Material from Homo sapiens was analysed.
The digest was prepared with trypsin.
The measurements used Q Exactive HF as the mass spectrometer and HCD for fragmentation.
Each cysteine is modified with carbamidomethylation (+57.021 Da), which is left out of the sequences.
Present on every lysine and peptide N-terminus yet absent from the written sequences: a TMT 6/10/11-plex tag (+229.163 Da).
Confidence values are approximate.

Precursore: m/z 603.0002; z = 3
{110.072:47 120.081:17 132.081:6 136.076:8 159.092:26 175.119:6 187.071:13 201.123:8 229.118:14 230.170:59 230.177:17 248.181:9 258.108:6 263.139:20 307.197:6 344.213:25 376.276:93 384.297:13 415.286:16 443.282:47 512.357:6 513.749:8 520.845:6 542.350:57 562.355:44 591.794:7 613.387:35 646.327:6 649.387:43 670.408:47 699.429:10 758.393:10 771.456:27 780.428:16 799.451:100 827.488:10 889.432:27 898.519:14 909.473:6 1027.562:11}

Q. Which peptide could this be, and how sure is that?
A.
1. NVVAGEVEMSWK - very high, 99%

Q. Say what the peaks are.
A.
  376.276 y1+
  562.355 y2+
  649.387 y3+
  780.428 y4+
  909.473 y5+
  344.213 b1+
  443.282 b2+
  542.350 b3+
  613.387 b4+
  670.408 b5+
  799.451 b6+
  898.519 b7+
  1027.562 b8+
  415.286 a2+
  771.456 a6+
  187.071 int. GE
  201.123 int. EV-CO
  229.118 int. EV
  258.108 int. AGE
  159.092 immonium W
  230.170 whole tag

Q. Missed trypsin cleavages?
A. No.